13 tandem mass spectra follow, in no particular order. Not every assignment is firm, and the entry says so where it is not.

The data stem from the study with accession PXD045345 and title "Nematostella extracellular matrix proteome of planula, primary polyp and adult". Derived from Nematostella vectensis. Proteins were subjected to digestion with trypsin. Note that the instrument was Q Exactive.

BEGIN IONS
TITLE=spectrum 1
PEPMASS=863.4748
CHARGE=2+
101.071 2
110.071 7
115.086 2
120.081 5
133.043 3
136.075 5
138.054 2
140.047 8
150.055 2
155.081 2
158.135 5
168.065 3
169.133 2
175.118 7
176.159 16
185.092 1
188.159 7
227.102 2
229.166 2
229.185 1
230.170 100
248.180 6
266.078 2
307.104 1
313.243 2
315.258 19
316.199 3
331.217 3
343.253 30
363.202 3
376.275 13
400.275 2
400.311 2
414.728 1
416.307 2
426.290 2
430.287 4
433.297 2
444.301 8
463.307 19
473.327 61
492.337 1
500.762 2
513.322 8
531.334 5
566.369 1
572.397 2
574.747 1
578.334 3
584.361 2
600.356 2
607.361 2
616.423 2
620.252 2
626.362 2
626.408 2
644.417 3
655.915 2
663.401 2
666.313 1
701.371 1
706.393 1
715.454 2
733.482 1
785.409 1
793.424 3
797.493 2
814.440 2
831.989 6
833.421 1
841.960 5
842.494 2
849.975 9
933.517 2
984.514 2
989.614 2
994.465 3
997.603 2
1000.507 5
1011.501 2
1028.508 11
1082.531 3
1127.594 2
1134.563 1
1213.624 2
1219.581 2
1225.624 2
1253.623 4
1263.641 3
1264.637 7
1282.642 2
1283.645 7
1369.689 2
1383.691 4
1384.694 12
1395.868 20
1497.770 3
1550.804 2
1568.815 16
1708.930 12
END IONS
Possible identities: unassigned
Precursor neutral mass: 1724.935 Da

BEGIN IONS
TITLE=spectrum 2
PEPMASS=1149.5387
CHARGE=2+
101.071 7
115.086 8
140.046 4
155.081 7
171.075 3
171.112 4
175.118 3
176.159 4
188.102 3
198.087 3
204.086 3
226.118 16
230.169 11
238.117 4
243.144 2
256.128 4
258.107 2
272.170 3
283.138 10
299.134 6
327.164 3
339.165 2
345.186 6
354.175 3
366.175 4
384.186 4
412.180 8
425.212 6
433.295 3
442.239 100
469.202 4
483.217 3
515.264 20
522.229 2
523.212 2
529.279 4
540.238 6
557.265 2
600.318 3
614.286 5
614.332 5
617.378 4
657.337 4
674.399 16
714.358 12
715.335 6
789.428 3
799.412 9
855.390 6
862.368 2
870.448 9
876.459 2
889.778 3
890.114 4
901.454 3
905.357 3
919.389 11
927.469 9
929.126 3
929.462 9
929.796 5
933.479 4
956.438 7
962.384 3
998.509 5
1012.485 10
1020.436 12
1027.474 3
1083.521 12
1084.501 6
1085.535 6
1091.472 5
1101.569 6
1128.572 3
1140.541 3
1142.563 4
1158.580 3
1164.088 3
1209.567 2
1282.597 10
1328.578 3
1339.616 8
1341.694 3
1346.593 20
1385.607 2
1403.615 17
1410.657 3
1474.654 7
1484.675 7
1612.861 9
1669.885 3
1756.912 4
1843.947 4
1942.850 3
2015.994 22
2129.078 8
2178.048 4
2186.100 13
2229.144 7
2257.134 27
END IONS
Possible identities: none found
Precursor neutral mass: 2297.063 Da

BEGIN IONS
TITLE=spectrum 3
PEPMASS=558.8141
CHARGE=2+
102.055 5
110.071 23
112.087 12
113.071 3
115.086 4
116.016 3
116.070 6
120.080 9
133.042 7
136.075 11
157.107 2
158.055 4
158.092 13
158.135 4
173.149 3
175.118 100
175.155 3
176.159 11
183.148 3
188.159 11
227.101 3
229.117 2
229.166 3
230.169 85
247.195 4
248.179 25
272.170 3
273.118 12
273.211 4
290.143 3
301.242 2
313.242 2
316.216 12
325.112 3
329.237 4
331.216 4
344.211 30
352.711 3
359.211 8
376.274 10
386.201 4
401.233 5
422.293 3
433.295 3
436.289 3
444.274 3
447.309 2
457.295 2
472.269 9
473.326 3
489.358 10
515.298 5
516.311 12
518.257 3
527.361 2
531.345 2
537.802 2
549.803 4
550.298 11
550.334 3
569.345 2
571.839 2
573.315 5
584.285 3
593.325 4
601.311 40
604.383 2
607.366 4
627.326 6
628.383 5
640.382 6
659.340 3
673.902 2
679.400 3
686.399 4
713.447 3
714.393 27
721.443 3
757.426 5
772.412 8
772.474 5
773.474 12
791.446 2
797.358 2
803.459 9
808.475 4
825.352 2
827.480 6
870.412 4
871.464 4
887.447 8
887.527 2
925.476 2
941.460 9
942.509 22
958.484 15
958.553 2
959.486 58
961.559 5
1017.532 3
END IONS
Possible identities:
  [+229.1629]-NGAELLDR, 0.95
Modifications: a TMT 6/10/11-plex tag on the N-terminus
From protein: Protein VAC14 homolog (NEMVEDRAFT_v1g175927, A7T069)
Taxon: Nematostella vectensis
Precursor neutral mass: 1115.614 Da
Residues the ladder does not order: none
Assignments: y1 (175.118) | whole tag (230.169) | b4 (601.311) | b1 (344.211) | b5 (714.393) | b7 (942.509) | y1-NH3 (158.092) | y4 (516.311) | a1 (316.216) | imm(R-NH3) (112.087) | y2-NH3 (273.118) | precursor-NH3++ (550.298) | b3 (472.269) | b6 (827.480) | b2 (401.233) | a4 (573.315) | imm(E) (102.055) | precursor-H2O++ (549.803) | y3-NH3 (386.201) | a5 (686.399) | a3 (444.274) | b4-NH3 (584.285) | y2 (290.143) | y1-H2O (157.107) | b7-NH3 (925.476)

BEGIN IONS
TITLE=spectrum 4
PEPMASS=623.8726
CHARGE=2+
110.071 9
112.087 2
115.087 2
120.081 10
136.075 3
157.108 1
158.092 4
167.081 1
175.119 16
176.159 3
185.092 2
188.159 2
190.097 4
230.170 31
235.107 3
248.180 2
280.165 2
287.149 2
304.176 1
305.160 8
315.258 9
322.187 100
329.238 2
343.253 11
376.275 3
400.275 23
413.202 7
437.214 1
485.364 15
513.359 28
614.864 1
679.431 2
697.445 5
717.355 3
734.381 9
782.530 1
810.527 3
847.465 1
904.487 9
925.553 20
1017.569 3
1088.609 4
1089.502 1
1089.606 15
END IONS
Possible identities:
  [+229.1629]-IGIPSIDFR, 0.98
Modifications: a TMT 6/10/11-plex tag on the N-terminus
From protein: Aminopeptidase NAALADL1 (NEMVEDRAFT_v1g99196, A7RZU1)
Taxon: Nematostella vectensis
Precursor neutral mass: 1245.731 Da
Residues the ladder does not order: P4-S5
Assignments: y2 (322.187) | whole tag (230.170) | b3 (513.359) | b2 (400.275) | b7 (925.553) | y1 (175.119) | a3 (485.364) | b1 (343.253) | imm(F) (120.081) | y6 (734.381) | a1 (315.258) | y8 (904.487) | y2-NH3 (305.160) | internal PSID (413.202) | b5 (697.445) | y1-NH3 (158.092) | y6-NH3 (717.355) | b6 (810.527) | internal PS (185.092) | imm(R-NH3) (112.087) | b5-H2O (679.431) | y7 (847.465) | a6 (782.530) | internal PS-H2O (167.081) | precursor-H2O++ (614.864) | y2-H2O (304.176) | y1-H2O (157.108) | y3 (437.214)

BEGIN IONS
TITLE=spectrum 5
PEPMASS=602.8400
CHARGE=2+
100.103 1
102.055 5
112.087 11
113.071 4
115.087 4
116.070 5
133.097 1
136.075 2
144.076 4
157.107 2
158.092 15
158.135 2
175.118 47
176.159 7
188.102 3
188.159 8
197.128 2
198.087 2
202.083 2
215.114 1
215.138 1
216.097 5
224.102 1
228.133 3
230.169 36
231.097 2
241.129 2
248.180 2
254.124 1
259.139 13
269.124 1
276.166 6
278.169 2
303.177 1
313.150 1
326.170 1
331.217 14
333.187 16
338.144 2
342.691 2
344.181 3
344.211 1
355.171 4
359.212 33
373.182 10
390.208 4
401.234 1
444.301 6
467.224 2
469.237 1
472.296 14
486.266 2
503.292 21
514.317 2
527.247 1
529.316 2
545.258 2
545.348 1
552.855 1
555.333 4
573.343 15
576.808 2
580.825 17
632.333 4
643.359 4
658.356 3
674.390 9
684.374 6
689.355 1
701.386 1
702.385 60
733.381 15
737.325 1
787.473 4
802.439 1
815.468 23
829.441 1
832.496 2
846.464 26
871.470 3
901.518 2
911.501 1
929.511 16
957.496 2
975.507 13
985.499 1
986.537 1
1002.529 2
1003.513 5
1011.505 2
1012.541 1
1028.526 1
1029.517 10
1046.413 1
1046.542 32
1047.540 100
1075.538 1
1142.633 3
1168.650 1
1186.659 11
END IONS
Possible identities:
  [+229.1629]-EITENLTR, 0.50
  [+229.1629]-IETELNTR, 0.10
Precursor neutral mass: 1203.665 Da
Assignments for the first candidate: b4 (702.385) | y1 (175.118) | whole tag (230.169) | b1 (359.212) | y7 (846.464) | y4 (503.292) | b6 (929.511) | y1-NH3 (158.092) | y6 (733.381) | b3 (573.343) | b2 (472.296) | a1 (331.217) | y2-NH3 (259.139) | imm(R-NH3) (112.087) | a4 (674.390) | a2 (444.301) | y2 (276.166) | b4-H2O (684.374) | imm(E) (102.055) | b3-H2O (555.333) | y5 (632.333) | internal ITE (344.181) | internal NL (228.133) | internal TE (231.097) | y4-NH3 (486.266) | internal IT-H2O (197.128) | a6 (901.518) | y1-H2O (157.107) | internal ITE-H2O (326.170) | a3 (545.348) | internal IT (215.138) | b6-H2O (911.501) | y7-NH3 (829.441) | b7-H2O (1012.541)

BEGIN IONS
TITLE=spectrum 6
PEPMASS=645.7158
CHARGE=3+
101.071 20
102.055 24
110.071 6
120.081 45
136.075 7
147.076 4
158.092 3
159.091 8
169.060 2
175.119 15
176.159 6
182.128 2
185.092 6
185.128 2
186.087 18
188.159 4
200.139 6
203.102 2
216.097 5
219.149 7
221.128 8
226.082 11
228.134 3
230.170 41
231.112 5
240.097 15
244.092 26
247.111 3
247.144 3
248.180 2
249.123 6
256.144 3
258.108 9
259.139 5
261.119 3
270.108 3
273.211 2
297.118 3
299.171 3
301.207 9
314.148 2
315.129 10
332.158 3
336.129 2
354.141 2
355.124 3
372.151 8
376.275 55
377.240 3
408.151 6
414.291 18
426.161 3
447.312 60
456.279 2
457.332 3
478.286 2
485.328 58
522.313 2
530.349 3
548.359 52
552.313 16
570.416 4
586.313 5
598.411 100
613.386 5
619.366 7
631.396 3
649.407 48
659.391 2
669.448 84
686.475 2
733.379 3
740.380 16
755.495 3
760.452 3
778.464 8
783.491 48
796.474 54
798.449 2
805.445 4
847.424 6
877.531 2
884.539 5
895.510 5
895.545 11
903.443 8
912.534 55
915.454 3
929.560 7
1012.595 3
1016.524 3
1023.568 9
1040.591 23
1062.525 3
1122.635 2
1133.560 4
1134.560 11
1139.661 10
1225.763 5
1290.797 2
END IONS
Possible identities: unassigned
Precursor neutral mass: 1934.126 Da

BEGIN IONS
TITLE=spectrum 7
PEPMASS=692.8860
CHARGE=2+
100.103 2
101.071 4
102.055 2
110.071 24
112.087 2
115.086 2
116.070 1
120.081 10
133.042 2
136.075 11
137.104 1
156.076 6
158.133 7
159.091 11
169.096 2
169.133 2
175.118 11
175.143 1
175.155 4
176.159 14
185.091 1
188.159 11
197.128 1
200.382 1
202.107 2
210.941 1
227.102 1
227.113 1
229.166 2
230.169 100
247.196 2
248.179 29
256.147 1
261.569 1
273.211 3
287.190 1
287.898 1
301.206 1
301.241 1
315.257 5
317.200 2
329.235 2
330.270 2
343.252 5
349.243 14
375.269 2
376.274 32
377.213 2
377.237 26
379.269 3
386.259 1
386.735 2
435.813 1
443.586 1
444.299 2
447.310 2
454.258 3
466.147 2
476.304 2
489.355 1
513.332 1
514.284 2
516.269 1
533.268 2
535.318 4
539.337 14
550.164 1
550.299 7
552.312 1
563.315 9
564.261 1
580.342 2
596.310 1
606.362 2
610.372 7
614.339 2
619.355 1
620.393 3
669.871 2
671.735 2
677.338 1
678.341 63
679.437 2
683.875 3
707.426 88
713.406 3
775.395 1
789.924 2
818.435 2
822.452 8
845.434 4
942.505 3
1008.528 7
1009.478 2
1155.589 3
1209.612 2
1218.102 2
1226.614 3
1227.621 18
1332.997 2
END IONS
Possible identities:
  [+229.1629]-FWDPAYK[+229.1629], 0.90
Modifications: a TMT 6/10/11-plex tag on the N-terminus and a TMT 6/10/11-plex tag on K7
From protein: Uncharacterized protein (NEMVEDRAFT_v1g113741, A7SCY3)
Taxon: Nematostella vectensis
Precursor neutral mass: 1383.757 Da
Residues the ladder does not order: none
Assignments: whole tag (230.169) | y4 (707.426) | b3 (678.341) | y1 (376.274) | b1 (377.237) | a1 (349.243) | y2 (539.337) | imm(W) (159.091) | imm(Y) (136.075) | imm(F) (120.081) | b2 (563.315) | y5 (822.452) | y6 (1008.528) | y3 (610.372) | a2 (535.318) | precursor-H2O++ (683.875) | internal PA (169.096) | b4 (775.395)

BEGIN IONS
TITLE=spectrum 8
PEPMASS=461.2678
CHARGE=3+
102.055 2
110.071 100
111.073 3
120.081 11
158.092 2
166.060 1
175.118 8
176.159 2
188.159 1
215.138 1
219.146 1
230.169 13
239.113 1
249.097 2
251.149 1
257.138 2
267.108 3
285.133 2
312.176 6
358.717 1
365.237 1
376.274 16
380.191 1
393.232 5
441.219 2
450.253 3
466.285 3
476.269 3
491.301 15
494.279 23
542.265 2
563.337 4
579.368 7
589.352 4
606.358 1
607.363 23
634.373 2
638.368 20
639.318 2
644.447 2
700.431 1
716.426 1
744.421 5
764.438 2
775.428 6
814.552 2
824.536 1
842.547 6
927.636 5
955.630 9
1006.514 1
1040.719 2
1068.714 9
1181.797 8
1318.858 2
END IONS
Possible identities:
  [+229.1629]-YTLHFDK[+229.1629], 0.95
Modifications: a TMT 6/10/11-plex tag on the N-terminus and a TMT 6/10/11-plex tag on K7
From protein: Poly [ADP-ribose] polymerase (NEMVEDRAFT_v1g234959, A7S5J9)
Taxon: Nematostella vectensis
Precursor neutral mass: 1380.782 Da
Residues the ladder does not order: none
Assignments: imm(H) (110.071) | b3 (607.363) | b2 (494.279) | y3 (638.368) | y1 (376.274) | y2 (491.301) | whole tag (230.169) | imm(F) (120.081) | a3 (579.368) | y4 (775.428) | b1 (393.232) | b4 (744.421) | b3-H2O (589.352) | imm(H) 13C (111.073) | a2 (466.285) | b2-H2O (476.269) | internal HF-CO (257.138) | internal HF (285.133) | internal LH (251.149) | a1 (365.237) | a4 (716.426) | internal TL (215.138) | b6 (1006.514)

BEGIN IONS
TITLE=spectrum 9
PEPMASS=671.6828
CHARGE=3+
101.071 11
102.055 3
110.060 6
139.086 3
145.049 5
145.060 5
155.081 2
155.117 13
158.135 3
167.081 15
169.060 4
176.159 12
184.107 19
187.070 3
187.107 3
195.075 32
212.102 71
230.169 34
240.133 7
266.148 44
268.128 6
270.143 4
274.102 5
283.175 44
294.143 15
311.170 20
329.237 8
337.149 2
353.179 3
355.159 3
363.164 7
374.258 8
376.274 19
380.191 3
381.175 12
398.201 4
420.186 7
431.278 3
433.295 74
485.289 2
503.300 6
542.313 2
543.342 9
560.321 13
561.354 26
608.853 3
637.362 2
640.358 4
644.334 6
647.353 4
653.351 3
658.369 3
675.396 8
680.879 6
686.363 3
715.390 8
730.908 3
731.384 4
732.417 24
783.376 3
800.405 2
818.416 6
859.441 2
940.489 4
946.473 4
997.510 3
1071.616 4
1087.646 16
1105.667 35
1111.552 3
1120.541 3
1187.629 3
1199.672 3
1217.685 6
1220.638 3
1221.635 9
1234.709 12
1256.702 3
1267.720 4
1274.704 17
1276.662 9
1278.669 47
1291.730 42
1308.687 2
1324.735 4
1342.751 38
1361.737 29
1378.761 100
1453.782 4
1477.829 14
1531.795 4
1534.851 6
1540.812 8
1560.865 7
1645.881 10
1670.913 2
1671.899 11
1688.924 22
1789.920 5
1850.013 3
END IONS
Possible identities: no reliable match
Precursor neutral mass: 2012.027 Da

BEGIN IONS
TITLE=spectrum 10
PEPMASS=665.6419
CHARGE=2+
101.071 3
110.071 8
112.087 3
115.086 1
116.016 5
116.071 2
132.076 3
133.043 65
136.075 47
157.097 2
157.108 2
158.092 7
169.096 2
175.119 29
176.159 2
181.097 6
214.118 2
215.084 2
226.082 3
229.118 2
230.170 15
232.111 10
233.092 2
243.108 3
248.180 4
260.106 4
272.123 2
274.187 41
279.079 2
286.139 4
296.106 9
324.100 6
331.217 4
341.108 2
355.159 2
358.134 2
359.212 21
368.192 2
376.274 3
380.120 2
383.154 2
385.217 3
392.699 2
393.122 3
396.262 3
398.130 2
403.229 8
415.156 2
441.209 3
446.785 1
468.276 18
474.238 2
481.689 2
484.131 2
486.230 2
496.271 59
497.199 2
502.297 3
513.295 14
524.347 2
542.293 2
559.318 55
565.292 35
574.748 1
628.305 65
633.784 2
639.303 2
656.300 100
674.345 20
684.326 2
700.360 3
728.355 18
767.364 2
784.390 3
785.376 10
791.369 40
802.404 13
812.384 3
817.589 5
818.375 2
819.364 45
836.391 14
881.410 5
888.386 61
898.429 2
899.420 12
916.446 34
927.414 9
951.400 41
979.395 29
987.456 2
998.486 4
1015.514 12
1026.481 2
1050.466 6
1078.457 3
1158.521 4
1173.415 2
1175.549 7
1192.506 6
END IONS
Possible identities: unidentified
Precursor neutral mass: 1329.269 Da

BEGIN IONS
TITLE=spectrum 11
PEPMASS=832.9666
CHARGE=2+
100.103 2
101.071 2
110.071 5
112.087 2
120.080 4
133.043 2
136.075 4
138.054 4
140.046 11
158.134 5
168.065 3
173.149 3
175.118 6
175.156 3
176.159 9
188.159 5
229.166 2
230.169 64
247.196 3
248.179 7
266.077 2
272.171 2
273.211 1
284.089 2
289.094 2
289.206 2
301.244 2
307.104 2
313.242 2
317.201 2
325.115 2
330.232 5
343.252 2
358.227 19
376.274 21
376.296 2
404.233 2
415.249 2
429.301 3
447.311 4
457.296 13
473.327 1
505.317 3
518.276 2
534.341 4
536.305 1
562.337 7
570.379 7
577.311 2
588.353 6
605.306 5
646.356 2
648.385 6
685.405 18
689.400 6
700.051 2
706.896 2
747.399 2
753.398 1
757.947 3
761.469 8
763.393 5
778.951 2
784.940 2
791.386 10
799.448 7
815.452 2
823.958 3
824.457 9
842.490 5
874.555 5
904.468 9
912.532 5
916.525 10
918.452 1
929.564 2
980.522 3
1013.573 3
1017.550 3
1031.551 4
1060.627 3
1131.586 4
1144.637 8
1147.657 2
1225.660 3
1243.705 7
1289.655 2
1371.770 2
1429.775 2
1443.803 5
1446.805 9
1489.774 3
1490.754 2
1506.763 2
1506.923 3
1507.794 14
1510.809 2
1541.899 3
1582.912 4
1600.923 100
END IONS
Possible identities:
  [+229.1629]-SSNSWILNSAK[+229.1629], 0.90
Modifications: a TMT 6/10/11-plex tag on the N-terminus and a TMT 6/10/11-plex tag on K11
From protein: ATP-dependent RNA helicase (NEMVEDRAFT_v1g179005, A7RKF5)
Taxon: Nematostella vectensis
Precursor neutral mass: 1663.919 Da
Residues the ladder does not order: none
Assignments: whole tag (230.169) | y1 (376.274) | b5 (791.386) | b6 (904.468) | precursor-NH3++ (824.457) | y5 (761.469) | y9-H2O (1243.705) | y4 (648.385) | a5 (763.393) | b4 (605.306) | y6 (874.555) | y3 (534.341) | b8 (1131.586) | y2 (447.311) | b7 (1017.550) | y2-H2O (429.301) | y7 (1060.627) | precursor-H2O++ (823.958) | b2 (404.233) | b10 (1289.655) | b1 (317.201) | y8 (1147.657) | a4 (577.311) | a1 (289.206) | b3 (518.276)

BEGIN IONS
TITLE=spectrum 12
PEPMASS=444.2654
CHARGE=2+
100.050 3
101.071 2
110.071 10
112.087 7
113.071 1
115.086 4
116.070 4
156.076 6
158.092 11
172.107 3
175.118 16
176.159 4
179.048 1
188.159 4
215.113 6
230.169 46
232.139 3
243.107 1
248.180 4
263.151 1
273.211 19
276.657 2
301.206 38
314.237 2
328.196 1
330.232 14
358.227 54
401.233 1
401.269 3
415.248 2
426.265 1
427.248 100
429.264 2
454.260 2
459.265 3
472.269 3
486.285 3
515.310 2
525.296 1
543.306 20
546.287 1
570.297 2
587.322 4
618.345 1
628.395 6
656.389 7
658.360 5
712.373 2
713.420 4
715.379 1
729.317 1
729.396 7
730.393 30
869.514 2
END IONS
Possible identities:
  [+229.1629]-AQGGLGR, 0.85
Modifications: a TMT 6/10/11-plex tag on the N-terminus
From protein: Autophagy-related protein 2 (NEMVEDRAFT_v1g128716, A7SRE0)
Taxon: Nematostella vectensis
Precursor neutral mass: 886.516 Da
Residues the ladder does not order: none
Assignments: whole tag (230.169) | b1 (301.206) | b4 (543.306) | a1 (273.211) | y1 (175.118) | y1-NH3 (158.092) | imm(R-NH3) (112.087) | b5 (656.389) | y2-NH3 (215.113) | a5 (628.395) | y6 (587.322) | b3 (486.285) | y5 (459.265) | a2 (401.269) | y2 (232.139) | b2 (429.264) | a4 (515.310) | imm(Q) (101.071) | y6-NH3 (570.297) | b4-H2O (525.296) | internal QGG (243.107) | y3-NH3 (328.196)

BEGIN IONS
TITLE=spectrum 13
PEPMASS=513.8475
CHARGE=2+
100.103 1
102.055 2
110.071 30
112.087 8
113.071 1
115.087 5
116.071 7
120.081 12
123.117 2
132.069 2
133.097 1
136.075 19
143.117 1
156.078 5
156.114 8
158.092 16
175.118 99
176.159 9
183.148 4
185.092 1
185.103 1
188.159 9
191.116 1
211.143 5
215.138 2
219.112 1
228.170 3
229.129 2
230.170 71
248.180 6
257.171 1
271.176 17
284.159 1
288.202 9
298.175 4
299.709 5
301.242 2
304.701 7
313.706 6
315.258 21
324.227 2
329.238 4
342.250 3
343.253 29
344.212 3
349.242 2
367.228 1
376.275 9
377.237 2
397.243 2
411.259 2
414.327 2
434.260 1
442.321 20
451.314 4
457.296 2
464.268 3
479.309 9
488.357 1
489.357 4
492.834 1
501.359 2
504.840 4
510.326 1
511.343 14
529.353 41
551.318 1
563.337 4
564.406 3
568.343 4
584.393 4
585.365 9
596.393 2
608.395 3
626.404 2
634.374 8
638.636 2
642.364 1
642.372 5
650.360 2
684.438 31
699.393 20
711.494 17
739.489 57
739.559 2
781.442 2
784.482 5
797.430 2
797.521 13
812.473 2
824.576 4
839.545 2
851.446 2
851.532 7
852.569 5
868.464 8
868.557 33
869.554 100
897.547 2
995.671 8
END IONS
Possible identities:
  [+229.1629]-IVSPLIR, 0.60
  [+229.1629]-LVSPLLR, 0.10
These differ only by I and L, which have the same mass.
Precursor neutral mass: 1025.680 Da
Assignments for the first candidate: y1 (175.118) | whole tag (230.170) | b5 (739.489) | b3 (529.353) | y6 (684.438) | b1 (343.253) | a1 (315.258) | b2 (442.321) | a5 (711.494) | y2-NH3 (271.176) | y1-NH3 (158.092) | b3-H2O (511.343) | y2 (288.202) | y5 (585.365) | imm(R-NH3) (112.087) | internal PL (211.143) | b6 (852.569) | internal SPL (298.175) | internal PL-CO (183.148) | y5-NH3 (568.343) | a6 (824.576) | precursor-H2O++ (504.840) | b4-H2O (608.395) | b4 (626.404) | a2 (414.327) | internal PLI (324.227) | internal VSPL (397.243) | internal SPLI (411.259) | a3 (501.359) | internal VSP (284.159) | internal SP (185.092)